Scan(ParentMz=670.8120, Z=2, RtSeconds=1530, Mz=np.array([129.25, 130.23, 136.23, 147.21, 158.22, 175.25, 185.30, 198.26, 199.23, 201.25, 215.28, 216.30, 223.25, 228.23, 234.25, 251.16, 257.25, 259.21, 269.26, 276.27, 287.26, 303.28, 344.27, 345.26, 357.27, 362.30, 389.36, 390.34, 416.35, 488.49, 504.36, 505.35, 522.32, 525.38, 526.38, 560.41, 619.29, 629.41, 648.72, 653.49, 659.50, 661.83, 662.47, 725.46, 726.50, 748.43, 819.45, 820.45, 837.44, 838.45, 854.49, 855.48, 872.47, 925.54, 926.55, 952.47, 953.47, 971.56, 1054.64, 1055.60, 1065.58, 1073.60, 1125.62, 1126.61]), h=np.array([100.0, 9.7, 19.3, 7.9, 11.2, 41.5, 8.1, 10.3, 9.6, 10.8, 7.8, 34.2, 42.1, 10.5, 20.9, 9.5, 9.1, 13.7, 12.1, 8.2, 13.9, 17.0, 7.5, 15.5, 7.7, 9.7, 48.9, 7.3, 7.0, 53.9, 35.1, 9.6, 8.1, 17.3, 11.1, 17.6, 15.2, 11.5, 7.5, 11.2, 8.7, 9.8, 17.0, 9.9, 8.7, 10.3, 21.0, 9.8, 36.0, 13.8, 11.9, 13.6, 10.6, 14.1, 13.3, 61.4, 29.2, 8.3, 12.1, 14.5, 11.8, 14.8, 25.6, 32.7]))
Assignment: SYDRAEDDLTR - confident, 99%
Modified residues: none
Calculated monoisotopic mass: 1339.6004 Da
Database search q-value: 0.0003
Organism: Trypanosoma brucei
Observed mass: 1339.609 Da
Ion assignments: 136.23: Y immonium, 158.22: y(1)-NH3, 175.25: y(1), 223.25: a(2), 251.16: b(2), 259.21: y(2)-NH3, 276.27: y(2), 389.36: y(3), 390.34: y(3) 13C, 488.49: y(8) 2+, 504.36: y(4), 522.32: b(4), 619.29: y(5), 661.83: precursor-H2O 2+, 748.43: y(6), 819.45: y(7) or b(7)-H2O, 837.44: b(7), 838.45: b(7) 13C, 952.47: b(8), 953.47: b(8) 13C, 1065.58: b(9), 1073.60: y(9)-NH3

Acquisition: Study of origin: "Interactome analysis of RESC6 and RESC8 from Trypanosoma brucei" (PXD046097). Species of origin: Trypanosoma brucei. Experimental condition: strain: procyclic form 29-13; material: mitochondrial extract; extract: streptavidin pulldown of biotinylated proteins; genotype: RESC6-TurboID, RESC14 RNAi. Enzyme: trypsin. The mass spectrometer used was Orbitrap Fusion Lumos, with HCD as the fragmentation method. Low-resolution MS/MS; allow 0.5 m/z on fragment masses.